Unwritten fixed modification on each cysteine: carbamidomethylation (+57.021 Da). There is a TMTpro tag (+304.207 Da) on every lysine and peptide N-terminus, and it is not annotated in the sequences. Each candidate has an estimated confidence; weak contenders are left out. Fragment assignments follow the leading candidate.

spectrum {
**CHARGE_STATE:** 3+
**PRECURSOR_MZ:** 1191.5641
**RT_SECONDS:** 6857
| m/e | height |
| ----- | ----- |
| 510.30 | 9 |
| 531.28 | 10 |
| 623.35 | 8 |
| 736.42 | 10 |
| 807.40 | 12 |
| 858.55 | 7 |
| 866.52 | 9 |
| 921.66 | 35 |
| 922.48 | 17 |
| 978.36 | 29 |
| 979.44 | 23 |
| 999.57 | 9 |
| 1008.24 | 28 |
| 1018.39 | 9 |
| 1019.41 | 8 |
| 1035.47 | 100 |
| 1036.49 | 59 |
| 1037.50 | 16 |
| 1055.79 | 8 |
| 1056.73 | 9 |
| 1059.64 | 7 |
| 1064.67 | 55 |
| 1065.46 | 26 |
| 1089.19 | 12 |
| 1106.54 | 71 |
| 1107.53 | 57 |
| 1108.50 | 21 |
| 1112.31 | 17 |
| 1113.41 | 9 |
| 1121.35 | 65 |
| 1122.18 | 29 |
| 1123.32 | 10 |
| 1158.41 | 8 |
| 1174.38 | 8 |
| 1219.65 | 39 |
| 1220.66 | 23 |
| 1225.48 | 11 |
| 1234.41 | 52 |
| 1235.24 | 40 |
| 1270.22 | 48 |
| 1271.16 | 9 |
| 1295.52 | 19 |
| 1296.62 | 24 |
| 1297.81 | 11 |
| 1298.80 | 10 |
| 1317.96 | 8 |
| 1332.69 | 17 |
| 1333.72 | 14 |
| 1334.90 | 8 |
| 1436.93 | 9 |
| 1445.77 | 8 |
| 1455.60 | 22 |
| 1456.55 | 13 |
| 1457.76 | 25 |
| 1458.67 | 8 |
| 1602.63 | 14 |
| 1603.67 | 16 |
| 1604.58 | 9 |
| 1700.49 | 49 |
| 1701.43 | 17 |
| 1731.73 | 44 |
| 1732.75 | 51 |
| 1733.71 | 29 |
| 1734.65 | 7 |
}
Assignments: 531.28 [y4] | 736.42 [b4] | 807.40 [y6] | 866.52 [b12 2+] | 921.66 [y17 2+] | 978.36 [y8] | 1008.24 [b15 2+] | 1018.39 [y9-NH3] | 1035.47 [y9] | 1036.49 [y9 isotope] | 1059.64 [y19 2+] | 1064.67 [b16 2+] | 1106.54 [y10] | 1107.53 [y10 isotope] | 1121.35 [b17 2+] | 1219.65 [y11] | 1220.66 [y11 isotope] | 1234.41 [b19 2+] | 1295.52 [b9] | 1332.69 [y12] | 1333.72 [y12 isotope] | 1445.77 [y13] | 1455.60 [b10] | 1456.55 [b10 isotope] | 1602.63 [b11] | 1603.67 [b11 isotope] | 1731.73 [b12] | 1732.75 [b12 isotope]
Possible sequences: {"N[Deamidated]GMQGDCNLCFEPDALLLIAGGNFEDQLR": "85%", "NGMQGDCN[Deamidated]LCFEPDALLLIAGGNFEDQLR": "10%"}
Elemental formula: C146[13C]7H239N39[15N]2O51S3 | Theoretical neutral mass: 3571.6706 Da | Matched intensity: 61% | Backbone bonds with an ion: 14 of 28 | Source protein: Zinc transporter ZIP12 (SLC39A12, Q504Y0) | Position in protein: 79-107 | Taxon: Homo sapiens

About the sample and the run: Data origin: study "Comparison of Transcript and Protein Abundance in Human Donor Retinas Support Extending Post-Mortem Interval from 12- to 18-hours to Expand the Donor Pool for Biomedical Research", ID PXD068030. Organism(s): Homo sapiens. The sample: material: retina (macular punch inferior to fovea); mixed in multiplex: post-mortem interval 12 h and 18 h, 7 donors; fraction: high pH fraction 26% acetonitrile. The sample was digested using trypsin. Precursors were fragmented using CID; instrument: Orbitrap Eclipse. MS2 resolution: low (0.5 m/z tolerance).